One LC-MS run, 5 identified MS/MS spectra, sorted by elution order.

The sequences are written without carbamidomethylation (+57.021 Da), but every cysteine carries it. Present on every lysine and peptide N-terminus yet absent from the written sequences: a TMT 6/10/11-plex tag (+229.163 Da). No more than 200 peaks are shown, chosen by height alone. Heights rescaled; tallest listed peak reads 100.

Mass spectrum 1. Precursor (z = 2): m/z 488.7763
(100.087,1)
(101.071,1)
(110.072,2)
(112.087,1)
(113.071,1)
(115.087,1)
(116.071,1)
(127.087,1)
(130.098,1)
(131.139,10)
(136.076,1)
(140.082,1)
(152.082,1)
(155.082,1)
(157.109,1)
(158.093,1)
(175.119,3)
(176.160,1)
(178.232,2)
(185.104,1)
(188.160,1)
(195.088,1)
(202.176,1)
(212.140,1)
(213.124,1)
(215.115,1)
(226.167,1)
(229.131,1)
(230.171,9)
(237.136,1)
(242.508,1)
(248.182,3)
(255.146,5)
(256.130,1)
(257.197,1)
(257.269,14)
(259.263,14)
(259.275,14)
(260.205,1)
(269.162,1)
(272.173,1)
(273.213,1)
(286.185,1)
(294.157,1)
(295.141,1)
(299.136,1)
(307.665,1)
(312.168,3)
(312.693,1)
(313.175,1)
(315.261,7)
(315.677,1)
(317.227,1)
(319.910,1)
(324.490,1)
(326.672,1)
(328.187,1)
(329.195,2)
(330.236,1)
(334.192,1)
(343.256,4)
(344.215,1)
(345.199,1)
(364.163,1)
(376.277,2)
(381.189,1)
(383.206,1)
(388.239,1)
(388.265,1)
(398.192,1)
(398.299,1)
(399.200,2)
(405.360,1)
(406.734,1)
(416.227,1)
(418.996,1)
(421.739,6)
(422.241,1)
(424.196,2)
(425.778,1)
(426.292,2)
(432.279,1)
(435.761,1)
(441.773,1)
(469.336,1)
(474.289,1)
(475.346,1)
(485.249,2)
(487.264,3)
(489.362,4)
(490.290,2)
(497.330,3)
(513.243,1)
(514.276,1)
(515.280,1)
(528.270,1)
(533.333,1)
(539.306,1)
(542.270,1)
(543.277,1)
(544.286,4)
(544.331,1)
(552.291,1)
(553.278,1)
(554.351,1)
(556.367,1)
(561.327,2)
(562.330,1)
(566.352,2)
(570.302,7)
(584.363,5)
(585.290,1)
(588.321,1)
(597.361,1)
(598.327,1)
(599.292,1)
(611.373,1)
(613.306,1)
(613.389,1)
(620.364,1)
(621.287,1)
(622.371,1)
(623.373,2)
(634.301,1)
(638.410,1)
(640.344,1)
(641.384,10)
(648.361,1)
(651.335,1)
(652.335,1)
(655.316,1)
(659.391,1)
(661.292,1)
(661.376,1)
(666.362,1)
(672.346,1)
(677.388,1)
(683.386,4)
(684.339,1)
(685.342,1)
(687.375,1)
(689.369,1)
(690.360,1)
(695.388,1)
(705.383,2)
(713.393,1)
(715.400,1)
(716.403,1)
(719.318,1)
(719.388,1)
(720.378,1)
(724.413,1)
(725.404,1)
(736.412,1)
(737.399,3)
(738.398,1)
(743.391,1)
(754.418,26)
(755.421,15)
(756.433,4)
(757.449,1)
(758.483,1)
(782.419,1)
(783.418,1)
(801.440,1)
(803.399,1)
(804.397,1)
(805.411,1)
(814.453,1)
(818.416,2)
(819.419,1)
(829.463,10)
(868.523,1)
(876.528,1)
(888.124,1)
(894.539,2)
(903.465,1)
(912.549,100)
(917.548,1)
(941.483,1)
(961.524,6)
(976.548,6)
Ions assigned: y1 (175.119), y2 (272.173), y3 (329.195), y4 (416.227), y6 (634.301), b1 (343.256), b3 (561.327), b4 (648.361), b5 (705.383), y1-H2O (157.109), y1-NH3 (158.093), y2-NH3 (255.146), y3-NH3 (312.168), y4-NH3 (399.200), y6-CH4SO (570.302), b2-CH4SO (426.292), b3-CH4SO (497.330), b4-CH4SO (584.363), b5-CH4SO (641.384), b5-H2O (687.375), a1 (315.261), a3 (533.333), a4 (620.364), a5 (677.388), parent (976.548), imm(R-NH3) (112.087), whole tag (230.171), reporter ion (131.139), b3+i (562.330)
What it could be: {"LM[+15.9949]ASGPR": "good, 90%"}
PTMs: oxidation on M2
Chemical formula: C38[13C]4H74N11[15N]O12S
Calculated monoisotopic mass: 975.5374 Da
Mass error: +0.6 ppm
Intensity explained: 23%
Organism: Bacillus subtilis
Residues the ladder does not order: M2-A3

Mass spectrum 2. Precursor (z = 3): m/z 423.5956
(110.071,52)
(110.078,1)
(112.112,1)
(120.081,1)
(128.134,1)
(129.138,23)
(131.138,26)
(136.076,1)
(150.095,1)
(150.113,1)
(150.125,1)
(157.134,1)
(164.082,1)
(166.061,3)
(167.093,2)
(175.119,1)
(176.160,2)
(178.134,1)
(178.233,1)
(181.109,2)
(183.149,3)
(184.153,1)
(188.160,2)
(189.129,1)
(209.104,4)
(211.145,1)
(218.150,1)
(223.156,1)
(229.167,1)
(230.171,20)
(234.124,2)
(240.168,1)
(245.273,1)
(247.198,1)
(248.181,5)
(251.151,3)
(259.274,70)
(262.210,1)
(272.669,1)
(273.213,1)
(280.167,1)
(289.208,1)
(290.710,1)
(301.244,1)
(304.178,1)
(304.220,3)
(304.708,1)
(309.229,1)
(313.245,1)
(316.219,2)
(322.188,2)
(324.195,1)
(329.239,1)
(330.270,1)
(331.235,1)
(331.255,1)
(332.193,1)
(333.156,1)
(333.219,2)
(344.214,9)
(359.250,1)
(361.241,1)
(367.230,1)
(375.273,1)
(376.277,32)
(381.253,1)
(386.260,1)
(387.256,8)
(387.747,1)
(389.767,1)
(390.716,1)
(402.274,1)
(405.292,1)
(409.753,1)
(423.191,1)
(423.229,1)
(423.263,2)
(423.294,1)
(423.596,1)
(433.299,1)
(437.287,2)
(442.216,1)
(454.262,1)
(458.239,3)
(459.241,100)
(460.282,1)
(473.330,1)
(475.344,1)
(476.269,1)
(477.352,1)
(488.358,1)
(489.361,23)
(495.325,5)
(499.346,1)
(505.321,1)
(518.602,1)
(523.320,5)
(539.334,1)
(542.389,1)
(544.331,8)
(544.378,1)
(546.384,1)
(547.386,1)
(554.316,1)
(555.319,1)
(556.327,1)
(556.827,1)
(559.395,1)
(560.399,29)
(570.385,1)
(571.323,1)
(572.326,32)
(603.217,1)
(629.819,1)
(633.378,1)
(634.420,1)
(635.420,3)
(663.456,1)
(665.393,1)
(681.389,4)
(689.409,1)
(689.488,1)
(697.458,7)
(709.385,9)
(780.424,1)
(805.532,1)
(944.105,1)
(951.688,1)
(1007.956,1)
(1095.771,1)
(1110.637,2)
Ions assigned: y1 (376.277), y2 (489.361), y3 (560.399), y4 (697.458), b1 (344.214), b2 (459.241), b3 (572.326), b4 (709.385), b5 (780.424), b5²⁺ (390.716), y1-NH3 (359.250), y3-H2O (542.389), b2-NH3 (442.216), b3-H2O (554.316), a1 (316.219), a3 (544.331), a4 (681.389), parent³⁺ (423.596), int. HA-CO (181.109), int. HA (209.104), int. IH-CO (223.156), int. IH (251.151), int. IHA (322.188), imm(H) (110.071), whole tag (230.171), reporter ion (128.134), reporter ion (129.138), reporter ion (131.138), b3-H2O+i (555.319), b3-H2O+2i (556.327)
What it could be: {"NDIHAIK": "firm, 99%"}
PTMs: only the fixed ones
Chemical formula: C51[13C]8H99N13[15N]2O15
Calculated monoisotopic mass: 1267.7654 Da
Mass error: -0.4 ppm
Intensity explained: 68%
Organism: Bacillus subtilis
Residues the ladder does not order: none

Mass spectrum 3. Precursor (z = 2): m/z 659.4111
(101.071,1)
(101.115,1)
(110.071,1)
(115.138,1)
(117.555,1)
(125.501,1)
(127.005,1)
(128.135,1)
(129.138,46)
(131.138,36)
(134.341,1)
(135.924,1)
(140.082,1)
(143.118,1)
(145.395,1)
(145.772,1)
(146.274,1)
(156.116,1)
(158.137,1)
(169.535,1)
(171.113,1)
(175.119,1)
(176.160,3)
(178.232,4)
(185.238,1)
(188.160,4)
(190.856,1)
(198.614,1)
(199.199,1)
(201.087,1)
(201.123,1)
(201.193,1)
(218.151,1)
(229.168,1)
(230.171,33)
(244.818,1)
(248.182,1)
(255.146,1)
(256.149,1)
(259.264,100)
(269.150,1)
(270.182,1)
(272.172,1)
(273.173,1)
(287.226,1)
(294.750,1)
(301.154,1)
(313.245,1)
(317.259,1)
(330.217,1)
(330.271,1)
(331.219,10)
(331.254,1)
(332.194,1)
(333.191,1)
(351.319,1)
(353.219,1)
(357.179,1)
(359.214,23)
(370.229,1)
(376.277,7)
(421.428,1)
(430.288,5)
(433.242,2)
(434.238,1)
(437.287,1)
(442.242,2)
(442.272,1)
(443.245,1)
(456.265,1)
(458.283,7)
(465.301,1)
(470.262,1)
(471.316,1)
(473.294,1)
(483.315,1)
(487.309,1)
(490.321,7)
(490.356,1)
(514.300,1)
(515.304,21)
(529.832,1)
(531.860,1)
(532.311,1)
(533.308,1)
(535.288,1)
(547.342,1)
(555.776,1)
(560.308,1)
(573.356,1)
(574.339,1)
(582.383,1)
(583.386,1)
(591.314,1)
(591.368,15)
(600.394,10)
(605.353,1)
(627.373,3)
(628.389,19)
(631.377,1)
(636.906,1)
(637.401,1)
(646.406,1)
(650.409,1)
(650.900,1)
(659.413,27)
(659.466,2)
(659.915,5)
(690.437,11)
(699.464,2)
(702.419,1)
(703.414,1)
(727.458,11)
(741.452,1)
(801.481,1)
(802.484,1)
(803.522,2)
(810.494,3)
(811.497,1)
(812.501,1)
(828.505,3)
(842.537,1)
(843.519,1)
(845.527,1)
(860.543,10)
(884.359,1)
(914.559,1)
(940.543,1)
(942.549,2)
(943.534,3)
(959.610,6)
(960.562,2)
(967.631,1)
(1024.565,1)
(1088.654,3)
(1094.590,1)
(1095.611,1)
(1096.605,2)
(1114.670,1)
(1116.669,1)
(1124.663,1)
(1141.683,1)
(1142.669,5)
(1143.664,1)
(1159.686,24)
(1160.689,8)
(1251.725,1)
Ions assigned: y1 (376.277), y2 (490.321), y3 (591.368), y4 (690.437), y5 (803.522), y6 (860.543), y7 (959.610), b1 (359.214), b2 (458.283), b3 (515.304), b4 (628.389), b5 (727.458), b6 (828.505), b7 (942.549), y2-NH3 (473.294), y3-H2O (573.356), y3-NH3 (574.339), y6-H2O (842.537), y6-NH3 (843.519), b6-H2O (810.494), a1 (331.219), a2 (430.288), a3 (487.309), a4 (600.394), a5 (699.464), a7 (914.559), parent-H2O²⁺ (650.409), parent-NH3²⁺ (650.900), parent²⁺ (659.413), int. GI-CO (143.118), int. GI (171.113), int. VT (201.123), int. VGI (270.182), whole tag (230.171), reporter ion (128.135), reporter ion (129.138), reporter ion (131.138), parent²⁺+i (659.915), b6-H2O+i (811.497)
What it could be: {"EVGIVTNK": "firm, 99%"}
PTMs: only the fixed ones
Chemical formula: C53[13C]8H106N12[15N]2O17
Calculated monoisotopic mass: 1316.8069 Da
Mass error: +0.5 ppm
Intensity explained: 60%
Organism: Bacillus subtilis
Residues the ladder does not order: none

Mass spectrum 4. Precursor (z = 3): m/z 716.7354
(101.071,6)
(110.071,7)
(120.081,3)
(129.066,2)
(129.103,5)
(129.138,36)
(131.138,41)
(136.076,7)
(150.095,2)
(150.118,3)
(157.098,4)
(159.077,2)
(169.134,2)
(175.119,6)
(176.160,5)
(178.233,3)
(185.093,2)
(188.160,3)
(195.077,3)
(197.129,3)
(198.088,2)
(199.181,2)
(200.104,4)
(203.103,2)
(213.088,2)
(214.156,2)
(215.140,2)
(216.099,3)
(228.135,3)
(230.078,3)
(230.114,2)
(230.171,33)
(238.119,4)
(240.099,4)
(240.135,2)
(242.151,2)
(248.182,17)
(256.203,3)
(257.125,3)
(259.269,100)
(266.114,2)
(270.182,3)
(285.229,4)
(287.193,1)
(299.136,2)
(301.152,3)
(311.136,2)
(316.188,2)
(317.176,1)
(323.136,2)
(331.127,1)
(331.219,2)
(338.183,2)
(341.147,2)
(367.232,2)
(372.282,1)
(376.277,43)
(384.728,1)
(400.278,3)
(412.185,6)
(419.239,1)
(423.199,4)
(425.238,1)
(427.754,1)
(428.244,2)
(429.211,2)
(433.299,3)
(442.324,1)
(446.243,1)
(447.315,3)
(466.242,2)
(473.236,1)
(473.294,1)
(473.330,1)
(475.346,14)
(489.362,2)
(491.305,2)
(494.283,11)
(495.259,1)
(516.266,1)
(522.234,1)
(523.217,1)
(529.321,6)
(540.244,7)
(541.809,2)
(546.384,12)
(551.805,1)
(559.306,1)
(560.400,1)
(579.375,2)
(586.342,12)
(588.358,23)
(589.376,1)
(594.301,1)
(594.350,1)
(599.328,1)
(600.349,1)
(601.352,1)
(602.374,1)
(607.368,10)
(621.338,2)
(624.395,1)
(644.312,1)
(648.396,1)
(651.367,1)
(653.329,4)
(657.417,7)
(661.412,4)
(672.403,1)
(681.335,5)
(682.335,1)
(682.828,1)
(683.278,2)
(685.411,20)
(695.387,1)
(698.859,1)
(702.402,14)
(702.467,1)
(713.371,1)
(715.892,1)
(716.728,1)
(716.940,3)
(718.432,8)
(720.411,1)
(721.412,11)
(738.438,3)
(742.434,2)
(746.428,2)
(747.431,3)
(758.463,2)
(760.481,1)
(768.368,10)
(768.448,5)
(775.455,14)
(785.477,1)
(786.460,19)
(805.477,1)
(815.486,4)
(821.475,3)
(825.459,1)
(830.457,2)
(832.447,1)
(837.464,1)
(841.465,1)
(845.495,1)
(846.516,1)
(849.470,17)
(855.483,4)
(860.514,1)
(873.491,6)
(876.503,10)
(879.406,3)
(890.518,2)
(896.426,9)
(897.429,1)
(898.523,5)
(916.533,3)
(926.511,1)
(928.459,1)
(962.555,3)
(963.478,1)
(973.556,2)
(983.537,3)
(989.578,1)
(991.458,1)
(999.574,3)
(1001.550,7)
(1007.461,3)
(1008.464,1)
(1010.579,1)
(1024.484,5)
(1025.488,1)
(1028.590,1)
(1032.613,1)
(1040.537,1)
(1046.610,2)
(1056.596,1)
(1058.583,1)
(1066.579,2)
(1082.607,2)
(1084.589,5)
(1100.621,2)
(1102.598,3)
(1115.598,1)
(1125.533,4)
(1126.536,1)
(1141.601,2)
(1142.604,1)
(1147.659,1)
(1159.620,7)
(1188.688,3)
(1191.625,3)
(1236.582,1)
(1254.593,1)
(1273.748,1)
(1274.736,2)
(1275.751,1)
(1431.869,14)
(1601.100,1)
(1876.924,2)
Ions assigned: y1 (376.277), y2 (475.346), y3 (546.384), y4 (661.412), y5 (718.432), y6 (775.455), y7 (876.503), y9 (1046.610), y10 (1147.659), b1 (287.193), b2 (400.278), b3 (529.321), b4 (586.342), b5 (685.411), b6 (786.460), b7 (873.491), b8 (1001.550), b9 (1102.598), b10 (1159.620), y9-H2O (1028.590), b6-H2O (768.448), b7-H2O (855.483), b8-H2O (983.537), b9-H2O (1084.589), b10-H2O (1141.601), a2 (372.282), a5 (657.417), a6 (758.463), a7 (845.495), a8 (973.556), int. TGG-H2O (198.088), int. TGG (216.099), int. GGD (230.078), int. TGGD (331.127), imm(Q) (101.071), whole tag (230.171), reporter ion (129.138), reporter ion (131.138), b10-H2O+i (1142.604)
What it could be: {"GLEGVTSQTGLTGGDAVK": "firm, 99%"}
PTMs: only the fixed ones
Chemical formula: C86[13C]8H160N22[15N]2O32
Calculated monoisotopic mass: 2147.1840 Da
Mass error: +0.2 ppm
Intensity explained: 39%
Organism: Bacillus subtilis
Residues the ladder does not order: none

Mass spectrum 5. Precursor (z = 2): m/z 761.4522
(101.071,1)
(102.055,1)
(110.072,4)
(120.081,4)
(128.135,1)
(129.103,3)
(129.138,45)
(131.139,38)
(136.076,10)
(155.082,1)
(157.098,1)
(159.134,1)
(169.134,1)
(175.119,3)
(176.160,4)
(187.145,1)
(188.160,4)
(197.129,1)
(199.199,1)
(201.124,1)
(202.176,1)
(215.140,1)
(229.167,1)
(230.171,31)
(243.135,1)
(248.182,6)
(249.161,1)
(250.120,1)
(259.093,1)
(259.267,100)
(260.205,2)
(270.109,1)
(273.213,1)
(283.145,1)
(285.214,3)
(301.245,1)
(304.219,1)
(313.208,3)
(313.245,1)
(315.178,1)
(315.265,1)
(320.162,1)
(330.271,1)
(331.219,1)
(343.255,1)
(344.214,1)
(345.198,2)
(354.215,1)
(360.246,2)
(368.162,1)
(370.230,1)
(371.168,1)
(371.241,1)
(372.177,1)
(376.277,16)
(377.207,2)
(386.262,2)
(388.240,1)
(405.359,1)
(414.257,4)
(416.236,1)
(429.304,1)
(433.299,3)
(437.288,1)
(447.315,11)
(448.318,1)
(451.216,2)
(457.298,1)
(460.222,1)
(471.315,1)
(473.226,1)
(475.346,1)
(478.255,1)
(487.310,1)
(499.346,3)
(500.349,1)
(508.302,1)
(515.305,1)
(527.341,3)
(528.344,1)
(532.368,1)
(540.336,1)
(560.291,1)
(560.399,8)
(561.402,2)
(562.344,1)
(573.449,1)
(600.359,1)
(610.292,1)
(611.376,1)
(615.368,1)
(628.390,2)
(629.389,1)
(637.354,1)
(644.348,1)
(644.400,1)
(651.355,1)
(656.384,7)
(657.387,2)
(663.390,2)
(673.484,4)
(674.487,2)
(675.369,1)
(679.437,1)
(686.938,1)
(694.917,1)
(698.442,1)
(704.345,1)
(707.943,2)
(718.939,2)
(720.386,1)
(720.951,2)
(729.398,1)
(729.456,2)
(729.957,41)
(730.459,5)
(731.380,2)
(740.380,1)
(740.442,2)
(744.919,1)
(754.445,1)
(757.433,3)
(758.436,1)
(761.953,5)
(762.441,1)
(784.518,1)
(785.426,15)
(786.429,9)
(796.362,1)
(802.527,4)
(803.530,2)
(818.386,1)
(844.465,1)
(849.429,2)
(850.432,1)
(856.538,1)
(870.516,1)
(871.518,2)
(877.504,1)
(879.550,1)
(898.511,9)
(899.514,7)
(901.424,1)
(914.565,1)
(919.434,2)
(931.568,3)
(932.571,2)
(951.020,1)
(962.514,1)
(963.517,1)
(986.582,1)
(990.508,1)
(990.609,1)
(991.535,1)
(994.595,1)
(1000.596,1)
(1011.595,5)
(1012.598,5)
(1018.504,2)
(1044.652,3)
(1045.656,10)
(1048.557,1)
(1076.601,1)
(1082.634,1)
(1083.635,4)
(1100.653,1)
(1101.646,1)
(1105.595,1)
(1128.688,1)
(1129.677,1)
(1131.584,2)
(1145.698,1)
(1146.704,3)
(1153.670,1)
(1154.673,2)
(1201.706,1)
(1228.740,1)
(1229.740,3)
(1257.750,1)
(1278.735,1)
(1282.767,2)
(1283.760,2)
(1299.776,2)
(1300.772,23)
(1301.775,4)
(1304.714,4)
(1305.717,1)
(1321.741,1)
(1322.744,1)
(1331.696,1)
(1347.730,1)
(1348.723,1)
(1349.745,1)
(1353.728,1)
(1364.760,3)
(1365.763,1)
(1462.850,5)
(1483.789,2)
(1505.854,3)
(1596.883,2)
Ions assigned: y1 (376.277), y2 (447.315), y3 (560.399), y4 (673.484), y5 (802.527), y6 (931.568), y7 (1044.652), y8 (1145.698), b1 (377.207), b2 (478.255), b4 (720.386), b5 (849.429), b6 (962.514), y2-H2O (429.304), y5-H2O (784.518), b2-CH4SO (414.257), b3-CH4SO (527.341), b4-CH4SO (656.384), b5-CH4SO (785.426), b6-CH4SO (898.511), b7-CH4SO (1011.595), b8-CH4SO (1082.634), parent-CH4SO²⁺ (729.456), imm(E) (102.055), whole tag (230.171), reporter ion (128.135), reporter ion (129.138), reporter ion (131.139), y2+i (448.318), b3-CH4SO+i (528.344), y3+i (561.402), b4-CH4SO+i (657.387), y4+i (674.487), b5-CH4SO+i (786.429), y5+i (803.530), b5+i (850.432), b6-CH4SO+i (899.514), y6+i (932.571), b6+i (963.517), b7-CH4SO+i (1012.598)
What it could be: {"M[+15.9949]TLEEILAK": "good, 90%"}
PTMs: oxidation on M1
Chemical formula: C62[13C]8H122N12[15N]2O20S
Calculated monoisotopic mass: 1520.8890 Da
Mass error: +0.6 ppm
Intensity explained: 39%
Organism: Bacillus subtilis
Residues the ladder does not order: none

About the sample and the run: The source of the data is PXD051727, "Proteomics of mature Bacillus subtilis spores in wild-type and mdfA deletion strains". Sample organism: Bacillus subtilis PY79. Sample details: strain: PY79; material: mature spores; extract: high pH reversed-phase peptide fraction; fraction: 4. The proteins underwent trypsin digestion. Instrument: Orbitrap Fusion.